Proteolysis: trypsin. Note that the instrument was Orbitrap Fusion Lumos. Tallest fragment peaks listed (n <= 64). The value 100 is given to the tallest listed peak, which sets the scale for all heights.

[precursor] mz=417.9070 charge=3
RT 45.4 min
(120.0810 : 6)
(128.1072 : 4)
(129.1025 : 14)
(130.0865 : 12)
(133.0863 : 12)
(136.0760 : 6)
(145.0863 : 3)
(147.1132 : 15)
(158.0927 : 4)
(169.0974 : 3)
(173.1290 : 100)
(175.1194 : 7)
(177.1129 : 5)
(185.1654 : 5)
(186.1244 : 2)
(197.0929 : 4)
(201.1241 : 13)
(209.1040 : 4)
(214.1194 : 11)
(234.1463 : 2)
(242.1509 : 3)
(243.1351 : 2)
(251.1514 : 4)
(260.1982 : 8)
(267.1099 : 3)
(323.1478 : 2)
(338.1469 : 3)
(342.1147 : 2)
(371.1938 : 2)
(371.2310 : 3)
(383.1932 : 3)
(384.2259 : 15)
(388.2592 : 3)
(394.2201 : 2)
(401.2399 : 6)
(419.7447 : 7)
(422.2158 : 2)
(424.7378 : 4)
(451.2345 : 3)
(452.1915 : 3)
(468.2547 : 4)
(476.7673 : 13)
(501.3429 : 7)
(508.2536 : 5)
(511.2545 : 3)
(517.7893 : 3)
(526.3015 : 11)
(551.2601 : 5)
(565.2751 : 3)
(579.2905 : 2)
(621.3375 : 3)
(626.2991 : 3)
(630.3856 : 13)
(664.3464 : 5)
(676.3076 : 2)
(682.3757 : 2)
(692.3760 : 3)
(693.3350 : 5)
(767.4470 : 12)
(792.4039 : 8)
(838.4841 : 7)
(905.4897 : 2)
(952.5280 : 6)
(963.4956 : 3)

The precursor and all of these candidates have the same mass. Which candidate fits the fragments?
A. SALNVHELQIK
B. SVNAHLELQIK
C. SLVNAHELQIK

SLVNAHELQIK, listed as C. b and y ions matched to peaks: 7 for A, 5 for B and 13 for C.

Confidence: 0.99
Fragment matches: {"129.1025": "y1-H2O", "130.0865": "y1-NH3", "147.1132": "y1", "173.1290": "a2", "186.1244": "internal-VN-CO", "201.1241": "b2", "209.1040": "internal-AH", "214.1194": "internal-VN", "242.1509": "internal-LQ", "243.1351": "internal-EL", "260.1982": "y2", "267.1099": "internal-HE", "323.1478": "internal-NAH", "338.1469": "internal-AHE", "371.1938": "internal-ELQ", "371.2310": "y3-NH3", "384.2259": "y6²⁺", "388.2592": "y3", "419.7447": "y7²⁺", "422.2158": "internal-VNAH", "451.2345": "internal-AHEL", "452.1915": "internal-NAHE", "468.2547": "y8-NH3²⁺", "476.7673": "y8²⁺", "501.3429": "y4", "508.2536": "internal-HELQ", "517.7893": "y9-NH3²⁺", "526.3015": "y9²⁺", "630.3856": "y5", "767.4470": "y6", "838.4841": "y7", "952.5280": "y8"}